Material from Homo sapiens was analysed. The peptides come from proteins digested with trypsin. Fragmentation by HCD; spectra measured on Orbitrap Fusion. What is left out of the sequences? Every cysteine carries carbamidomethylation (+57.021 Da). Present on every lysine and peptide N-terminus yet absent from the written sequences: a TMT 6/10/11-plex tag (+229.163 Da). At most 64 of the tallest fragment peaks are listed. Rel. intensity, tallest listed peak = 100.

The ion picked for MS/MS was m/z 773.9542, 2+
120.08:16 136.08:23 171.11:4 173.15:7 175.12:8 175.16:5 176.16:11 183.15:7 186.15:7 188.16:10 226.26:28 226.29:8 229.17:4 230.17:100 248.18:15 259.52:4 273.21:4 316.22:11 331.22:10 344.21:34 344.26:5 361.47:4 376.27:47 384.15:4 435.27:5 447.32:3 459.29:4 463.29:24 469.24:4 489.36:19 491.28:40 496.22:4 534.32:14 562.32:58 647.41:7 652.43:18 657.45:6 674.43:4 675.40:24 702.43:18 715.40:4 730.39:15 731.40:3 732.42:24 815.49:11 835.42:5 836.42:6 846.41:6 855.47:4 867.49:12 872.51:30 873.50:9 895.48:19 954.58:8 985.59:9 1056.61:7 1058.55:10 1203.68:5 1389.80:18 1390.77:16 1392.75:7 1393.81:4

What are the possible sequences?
{"NFAIGYYLK": 0.99}

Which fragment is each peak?
ion	m/z
immonium F	120.08
immonium Y	136.08
int IG	171.11
intact tag	230.17
a1+	316.22
b1+	344.21
y1+	376.27
a2+	463.29
y2+	489.36
b2+	491.28
a3+	534.32
b3+	562.32
a4+	647.41
y3+	652.43
b4+	675.40
b5-NH3+	715.40
b5+	732.42
y4+	815.49
y5-NH3+	855.47
a6+	867.49
y5+	872.51
b6+	895.48
y6+	985.59
y7+	1056.61
b7+	1058.55
y8+	1203.68

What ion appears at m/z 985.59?
The peak at m/z 985.59 belongs to y6+, i.e. the last 6 residues (IGYYLK), charge 1+.

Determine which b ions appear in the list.
b1, b2, b3, b4, b5, b6 and b7.

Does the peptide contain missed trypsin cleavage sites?
No site was missed.